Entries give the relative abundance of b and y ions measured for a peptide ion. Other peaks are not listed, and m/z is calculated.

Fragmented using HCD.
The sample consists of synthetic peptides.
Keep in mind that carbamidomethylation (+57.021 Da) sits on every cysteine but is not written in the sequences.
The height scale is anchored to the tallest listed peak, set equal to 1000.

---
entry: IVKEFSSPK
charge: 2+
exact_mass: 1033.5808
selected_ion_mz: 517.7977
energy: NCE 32
msms:
  - [147.113, 80, "y1"]
  - [213.160, 200, "b2"]
  - [244.166, 220, "y2"]
  - [331.198, 70, "y3"]
  - [341.255, 10, "b3"]
  - [411.721, 620, "y7++"]
  - [418.230, 70, "y4"]
  - [461.256, 290, "y8++"]
  - [470.297, 50, "b4"]
  - [565.298, 220, "y5"]
  - [694.341, 530, "y6"]
  - [791.430, 20, "b7"]
  - [822.436, 1000, "y7"]
  - [888.483, 10, "b8"]
  - [921.504, 190, "y8"]

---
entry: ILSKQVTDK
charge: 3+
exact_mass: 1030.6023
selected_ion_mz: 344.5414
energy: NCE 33
msms:
  - [147.113, 770, "y1"]
  - [227.175, 80, "b2"]
  - [262.140, 680, "y2"]
  - [359.708, 220, "y6++"]
  - [363.187, 1000, "y3"]
  - [403.224, 550, "y7++"]
  - [443.256, 200, "b8++"]
  - [459.766, 140, "y8++"]
  - [462.256, 640, "y4"]
  - [570.361, 20, "b5"]
  - [590.314, 780, "y5"]
  - [718.409, 330, "y6"]
  - [805.441, 540, "y7"]

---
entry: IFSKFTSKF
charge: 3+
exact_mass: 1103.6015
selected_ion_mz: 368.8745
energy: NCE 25
msms:
  - [166.086, 200, "y1"]
  - [261.160, 30, "b2"]
  - [294.181, 70, "y2"]
  - [379.216, 90, "y6++"]
  - [381.213, 60, "y3"]
  - [422.732, 430, "y7++"]
  - [482.261, 120, "y4"]
  - [496.266, 1000, "y8++"]
  - [629.329, 300, "y5"]
  - [757.424, 80, "y6"]
  - [844.456, 150, "y7"]

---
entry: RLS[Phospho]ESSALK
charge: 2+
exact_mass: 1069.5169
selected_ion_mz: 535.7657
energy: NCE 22
msms:
  - [147.113, 690, "y1"]
  - [260.197, 270, "y2"]
  - [270.192, 260, "b2"]
  - [331.234, 90, "y3"]
  - [418.266, 80, "y4"]
  - [505.298, 200, "y5"]
  - [566.233, 70, "b4"]
  - [634.341, 310, "y6"]
  - [653.265, 40, "b5"]
  - [801.339, 210, "y7"]
  - [811.335, 330, "b7"]
  - [924.419, 1000, "b8"]

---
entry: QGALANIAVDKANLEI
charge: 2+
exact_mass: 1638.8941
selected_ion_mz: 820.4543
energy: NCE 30
msms:
  - [186.087, 370, "b2"]
  - [257.124, 870, "b3"]
  - [370.208, 290, "b4"]
  - [441.246, 230, "b5"]
  - [555.289, 180, "b6"]
  - [668.373, 300, "b7"]
  - [687.404, 210, "y6"]
  - [739.410, 160, "b8"]
  - [802.430, 710, "y7"]
  - [838.478, 150, "b9"]
  - [901.499, 690, "y8"]
  - [972.536, 1000, "y9"]
  - [1085.620, 300, "y10"]
  - [1199.663, 560, "y11"]
  - [1270.700, 290, "y12"]
  - [1383.784, 150, "y13"]

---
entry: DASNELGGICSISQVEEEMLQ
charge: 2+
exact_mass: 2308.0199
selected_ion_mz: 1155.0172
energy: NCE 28
msms:
  - [147.076, 840, "y1"]
  - [260.160, 1000, "y2"]
  - [391.201, 140, "y3"]
  - [517.189, 360, "b5"]
  - [520.244, 110, "y4"]
  - [630.273, 320, "b6"]
  - [649.286, 110, "y5"]
  - [687.294, 160, "b7"]
  - [744.316, 190, "b8"]
  - [778.329, 140, "y6"]
  - [857.400, 460, "b9"]
  - [877.397, 100, "y7"]
  - [1017.431, 160, "b10"]
  - [1217.547, 230, "b12"]
  - [1531.706, 140, "b15"]

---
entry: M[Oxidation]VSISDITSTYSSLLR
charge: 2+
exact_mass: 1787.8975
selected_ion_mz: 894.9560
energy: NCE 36
msms:
  - [175.119, 420, "y1"]
  - [247.111, 950, "b2"]
  - [288.203, 80, "y2"]
  - [334.143, 580, "b3"]
  - [401.287, 20, "y3"]
  - [488.319, 70, "y4"]
  - [575.351, 160, "y5"]
  - [649.286, 20, "b6"]
  - [738.414, 150, "y6"]
  - [839.462, 180, "y7"]
  - [926.494, 500, "y8"]
  - [1027.542, 1000, "y9"]
  - [1140.626, 650, "y10"]
  - [1255.653, 410, "y11"]
  - [1342.685, 840, "y12"]
  - [1455.769, 220, "y13"]
  - [1542.801, 340, "y14"]

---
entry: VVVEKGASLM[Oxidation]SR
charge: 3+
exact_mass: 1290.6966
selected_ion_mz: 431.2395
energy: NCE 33
msms:
  - [175.119, 110, "y1"]
  - [199.144, 500, "b2"]
  - [262.151, 90, "y2"]
  - [409.186, 130, "y3"]
  - [433.232, 910, "y8++"]
  - [497.753, 230, "y9++"]
  - [515.784, 90, "b10++"]
  - [522.270, 100, "y4"]
  - [547.287, 330, "y10++"]
  - [596.821, 160, "y11++"]
  - [609.302, 260, "y5"]
  - [680.340, 170, "y6"]
  - [737.361, 1000, "y7"]
  - [865.456, 250, "y8"]
  - [994.499, 90, "y9"]

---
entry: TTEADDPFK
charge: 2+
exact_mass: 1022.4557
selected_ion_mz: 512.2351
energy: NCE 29
msms:
  - [147.113, 130, "y1"]
  - [203.103, 480, "b2"]
  - [294.181, 30, "y2"]
  - [332.145, 30, "b3"]
  - [391.234, 600, "y3"]
  - [461.711, 30, "y8++"]
  - [506.261, 90, "y4"]
  - [621.288, 120, "y5"]
  - [692.325, 440, "y6"]
  - [821.368, 1000, "y7"]
  - [922.415, 140, "y8"]

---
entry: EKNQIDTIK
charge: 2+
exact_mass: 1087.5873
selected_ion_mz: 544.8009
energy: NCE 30
msms:
  - [147.113, 810, "y1"]
  - [258.145, 110, "b2"]
  - [260.197, 210, "y2"]
  - [361.245, 390, "y3"]
  - [372.188, 110, "b3"]
  - [476.271, 500, "y4"]
  - [480.280, 340, "y8++"]
  - [500.246, 20, "b4"]
  - [589.356, 410, "y5"]
  - [613.330, 20, "b5"]
  - [717.414, 200, "y6"]
  - [728.357, 130, "b6"]
  - [829.405, 100, "b7"]
  - [831.457, 1000, "y7"]
  - [942.489, 100, "b8"]

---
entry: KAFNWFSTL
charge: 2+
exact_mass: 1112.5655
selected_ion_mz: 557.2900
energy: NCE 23
msms:
  - [132.102, 790, "y1"]
  - [200.139, 30, "b2"]
  - [233.150, 950, "y2"]
  - [320.182, 270, "y3"]
  - [347.208, 110, "b3"]
  - [397.703, 120, "b6++"]
  - [441.219, 80, "b7++"]
  - [461.251, 80, "b4"]
  - [467.250, 140, "y4"]
  - [491.743, 40, "b8++"]
  - [647.330, 440, "b5"]
  - [653.329, 60, "y5"]
  - [767.372, 40, "y6"]
  - [794.398, 880, "b6"]
  - [881.430, 930, "b7"]
  - [982.478, 1000, "b8"]

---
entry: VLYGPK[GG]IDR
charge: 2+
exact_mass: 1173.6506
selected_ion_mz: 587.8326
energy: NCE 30
msms:
  - [175.119, 100, "y1"]
  - [213.160, 390, "b2"]
  - [290.146, 50, "y2"]
  - [371.714, 370, "y5++"]
  - [376.223, 40, "b3"]
  - [400.225, 300, "y6++"]
  - [403.230, 50, "y3"]
  - [433.245, 30, "b4"]
  - [481.756, 810, "y7++"]
  - [530.297, 20, "b5"]
  - [538.298, 110, "y8++"]
  - [645.368, 30, "y4"]
  - [742.421, 350, "y5"]
  - [799.442, 830, "y6"]
  - [962.505, 1000, "y7"]
  - [1075.589, 70, "y8"]